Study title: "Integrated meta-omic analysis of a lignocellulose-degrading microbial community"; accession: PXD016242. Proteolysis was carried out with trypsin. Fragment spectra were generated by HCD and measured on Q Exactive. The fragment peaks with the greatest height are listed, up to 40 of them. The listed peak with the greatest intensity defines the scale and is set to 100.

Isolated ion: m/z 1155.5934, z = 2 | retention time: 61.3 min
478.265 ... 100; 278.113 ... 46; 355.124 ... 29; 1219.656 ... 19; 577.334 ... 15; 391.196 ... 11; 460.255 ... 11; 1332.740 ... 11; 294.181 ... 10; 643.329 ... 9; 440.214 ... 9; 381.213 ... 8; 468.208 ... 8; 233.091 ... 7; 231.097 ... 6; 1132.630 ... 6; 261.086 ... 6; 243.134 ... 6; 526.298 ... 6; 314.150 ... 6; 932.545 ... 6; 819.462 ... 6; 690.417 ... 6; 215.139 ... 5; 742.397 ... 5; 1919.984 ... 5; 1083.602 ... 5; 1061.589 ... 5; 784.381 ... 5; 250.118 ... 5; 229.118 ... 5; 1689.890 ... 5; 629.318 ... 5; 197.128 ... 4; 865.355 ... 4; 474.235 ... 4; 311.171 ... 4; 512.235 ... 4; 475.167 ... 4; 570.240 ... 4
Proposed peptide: YNITEEDLLSAELELVPSFK
ID confidence: very strong, 99%
Runners-up: -
Elemental formula: C105H164N22O36
Calculated mass: 2309.1679 Da
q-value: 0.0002
Measured neutral mass: 2309.172 Da
Order not fixed by the main ion series: Y1-N2, T4-E5, E6-D7, F19-K20
Marked peaks: 197.128 is VP internal | 215.139 is IT internal | 229.118 is DL internal | 231.097 is TE internal | 243.134 is EL internal | 250.118 is a2 | 261.086 is b2-NH3 | 278.113 is b2 | 294.181 is y2 | 381.213 is y3 | 391.196 is b3 | 460.255 is y4-H2O | 474.235 is b4-H2O | 475.167 is TEED internal | 478.265 is y4 | 577.334 is y5 | 690.417 is y6 | 819.462 is y7 | 865.355 is b7 | 932.545 is y8 | 1061.589 is y9 | 1132.630 is y10 | 1219.656 is y11 | 1332.740 is y12 | 1689.890 is y15 | 1919.984 is y17